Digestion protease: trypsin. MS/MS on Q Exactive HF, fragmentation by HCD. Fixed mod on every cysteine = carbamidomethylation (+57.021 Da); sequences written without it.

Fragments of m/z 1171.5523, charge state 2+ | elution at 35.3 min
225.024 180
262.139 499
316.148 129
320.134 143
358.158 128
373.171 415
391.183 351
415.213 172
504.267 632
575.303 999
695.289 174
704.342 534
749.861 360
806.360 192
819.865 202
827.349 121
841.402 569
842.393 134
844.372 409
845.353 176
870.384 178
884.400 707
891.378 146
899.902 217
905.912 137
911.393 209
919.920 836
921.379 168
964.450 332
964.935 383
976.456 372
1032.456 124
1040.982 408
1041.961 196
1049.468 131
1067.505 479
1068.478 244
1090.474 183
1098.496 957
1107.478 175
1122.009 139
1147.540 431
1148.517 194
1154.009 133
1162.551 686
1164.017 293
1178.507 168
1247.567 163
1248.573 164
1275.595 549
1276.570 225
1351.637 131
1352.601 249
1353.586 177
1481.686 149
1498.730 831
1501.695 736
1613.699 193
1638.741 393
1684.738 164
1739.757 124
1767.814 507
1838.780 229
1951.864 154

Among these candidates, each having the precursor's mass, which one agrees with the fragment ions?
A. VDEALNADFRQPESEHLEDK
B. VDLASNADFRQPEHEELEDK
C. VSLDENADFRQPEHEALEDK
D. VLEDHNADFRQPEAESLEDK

It is C, VSLDENADFRQPEHEALEDK.

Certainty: 99%
Peak annotations:
262.139: y2
391.183: y3
504.267: y4
575.303: y5
704.342: y6
841.402: y7
1067.505: y9
1351.637: y11
1498.730: y12
749.861: y12++
964.450: y16++
1122.009: y19++
415.213: b4
844.372: b8
1147.540: b10
1275.595: b11
1501.695: b13
1638.741: b14
819.865: b14++
1767.814: b15
884.400: b15++
919.920: b16++
976.456: b17++
1040.982: b18++
1098.496: b19++
373.171: y3-H2O
1481.686: y12-NH3
827.349: b8-NH3
911.393: b16-NH3++
1032.456: b18-NH3++
1162.551: precursor-H2O++
316.148: int(SLD)